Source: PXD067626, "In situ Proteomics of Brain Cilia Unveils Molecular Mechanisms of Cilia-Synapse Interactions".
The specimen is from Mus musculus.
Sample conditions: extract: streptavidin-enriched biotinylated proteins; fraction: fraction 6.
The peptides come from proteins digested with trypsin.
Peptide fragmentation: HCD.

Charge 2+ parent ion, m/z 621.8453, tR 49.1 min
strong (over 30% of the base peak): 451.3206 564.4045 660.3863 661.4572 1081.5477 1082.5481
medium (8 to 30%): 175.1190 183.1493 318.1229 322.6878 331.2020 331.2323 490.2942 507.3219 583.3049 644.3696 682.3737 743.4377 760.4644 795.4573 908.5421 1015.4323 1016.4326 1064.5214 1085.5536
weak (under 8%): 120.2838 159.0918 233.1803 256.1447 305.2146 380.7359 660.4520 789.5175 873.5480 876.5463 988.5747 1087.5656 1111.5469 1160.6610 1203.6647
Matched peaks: {"175.12": "y1", "660.39": "y5", "583.30": "b2", "682.37": "b3", "795.46": "b4", "908.54": "b5", "318.12": "y2-NH3", "305.21": "whole tag"}
Sequence: [TMTpro]-YDVLIC[Carbamidomethyl]R, probability 0.99
Theoretical neutral mass: 1241.6763 Da | Mass error: -0.2 ppm | Intensity explained: 17% | Cleavages seen: 5 of 6 | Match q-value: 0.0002 | Protein: Serine/threonine-protein kinase mTOR (Mtor, Q9JLN9) | Organism: Mus musculus